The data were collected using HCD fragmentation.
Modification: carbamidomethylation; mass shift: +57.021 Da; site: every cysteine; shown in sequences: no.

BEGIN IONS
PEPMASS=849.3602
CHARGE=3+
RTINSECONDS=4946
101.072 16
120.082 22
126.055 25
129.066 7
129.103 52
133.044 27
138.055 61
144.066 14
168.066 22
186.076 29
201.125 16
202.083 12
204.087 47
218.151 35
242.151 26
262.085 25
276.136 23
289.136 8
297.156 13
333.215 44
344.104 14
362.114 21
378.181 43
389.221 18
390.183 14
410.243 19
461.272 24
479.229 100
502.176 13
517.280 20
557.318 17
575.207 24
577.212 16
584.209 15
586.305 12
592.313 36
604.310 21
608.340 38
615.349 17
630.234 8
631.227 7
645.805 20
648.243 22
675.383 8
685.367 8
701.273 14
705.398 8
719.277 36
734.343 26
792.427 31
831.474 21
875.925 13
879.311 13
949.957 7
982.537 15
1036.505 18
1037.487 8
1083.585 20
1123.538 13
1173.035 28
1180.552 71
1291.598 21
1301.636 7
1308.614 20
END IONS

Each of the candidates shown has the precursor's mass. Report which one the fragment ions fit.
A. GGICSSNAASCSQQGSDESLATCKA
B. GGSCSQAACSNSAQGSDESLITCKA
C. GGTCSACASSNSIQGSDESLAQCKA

Best fit: B
How many b and y ions match? 3 for A, 16 for B and 3 for C.

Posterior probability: 0.99
Peak labels: Imm-Q at 101.072 | Imm-C(cam) at 133.044 | y2-NH3 at 201.125 | b3 at 202.083 | y2 at 218.151 | b4-H2O at 344.104 | b4 at 362.114 | y3 at 378.181 | int. TCK at 390.183 | y4 at 479.229 | b6 at 577.212 | y5 at 592.313 | b7-H2O at 630.234 | y12-H2O^2 at 645.805 | b7 at 648.243 | b8-H2O at 701.273 | y6 at 705.398 | b8 at 719.277 | y7 at 792.427 | b9 at 879.311 | y9 at 1036.505 | y10 at 1123.538 | y11 at 1180.552 | y12-NH3 at 1291.598 | y12 at 1308.614